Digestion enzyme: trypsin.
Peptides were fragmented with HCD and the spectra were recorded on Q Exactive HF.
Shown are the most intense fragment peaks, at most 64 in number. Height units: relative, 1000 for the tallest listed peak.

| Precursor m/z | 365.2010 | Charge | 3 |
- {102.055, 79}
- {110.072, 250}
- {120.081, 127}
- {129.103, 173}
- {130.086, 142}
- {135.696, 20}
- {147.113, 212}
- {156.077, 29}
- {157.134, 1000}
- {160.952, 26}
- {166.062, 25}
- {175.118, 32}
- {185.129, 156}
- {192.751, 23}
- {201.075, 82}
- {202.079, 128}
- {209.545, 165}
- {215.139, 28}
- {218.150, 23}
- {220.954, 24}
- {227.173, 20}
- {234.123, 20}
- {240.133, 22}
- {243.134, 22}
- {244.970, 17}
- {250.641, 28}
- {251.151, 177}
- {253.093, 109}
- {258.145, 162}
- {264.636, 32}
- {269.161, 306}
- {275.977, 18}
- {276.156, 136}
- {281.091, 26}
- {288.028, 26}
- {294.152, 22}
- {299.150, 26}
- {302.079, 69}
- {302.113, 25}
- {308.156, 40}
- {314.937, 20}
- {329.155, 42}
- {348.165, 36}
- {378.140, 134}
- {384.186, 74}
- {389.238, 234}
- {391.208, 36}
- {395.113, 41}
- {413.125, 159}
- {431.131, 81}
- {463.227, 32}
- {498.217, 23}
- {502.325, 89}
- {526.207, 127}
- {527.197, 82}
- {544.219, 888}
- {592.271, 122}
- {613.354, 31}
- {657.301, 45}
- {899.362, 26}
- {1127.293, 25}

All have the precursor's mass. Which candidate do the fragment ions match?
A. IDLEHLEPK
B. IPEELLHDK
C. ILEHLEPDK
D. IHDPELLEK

D, i.e. IHDPELLEK. Matched b and y ions by option: 1 for A, 1 for B, 2 for C and 7 for D.

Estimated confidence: 0.99
Fragment ions: 102.055: immonium E | 110.072: immonium H | 129.103: y1-18 | 130.086: y1-17 | 147.113: y1 | 251.151: b2 | 258.145: y2-18 | 276.156: y2 | 348.165: b3-18 | 389.238: y3 | 463.227: b4 | 502.325: y4 | 592.271: b5 | 613.354: y5-18